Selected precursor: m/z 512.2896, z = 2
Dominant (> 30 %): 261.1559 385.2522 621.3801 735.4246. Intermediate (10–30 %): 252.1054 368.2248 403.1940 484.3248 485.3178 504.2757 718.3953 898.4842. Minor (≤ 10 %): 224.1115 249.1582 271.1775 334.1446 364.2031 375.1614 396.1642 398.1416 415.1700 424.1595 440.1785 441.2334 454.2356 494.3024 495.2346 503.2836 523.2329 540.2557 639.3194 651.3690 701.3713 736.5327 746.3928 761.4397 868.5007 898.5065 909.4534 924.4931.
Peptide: (pyro)-QYKHVPLR (90%)
Theoretical neutral mass: 1022.5661 Da
Mass error: -1.5 ppm
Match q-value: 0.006
Identified fragments:
ion	m/z
y3	385.25
y4	484.32
y5	621.38
b3	403.19
b4	540.26
b5	639.32
y2-NH3	271.18
y3-NH3	368.22
b4-NH3	523.23
p-H2O^2	503.28

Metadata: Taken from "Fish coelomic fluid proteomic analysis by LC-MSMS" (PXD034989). The protease used was trypsin. Spectra were acquired on timsTOF Pro.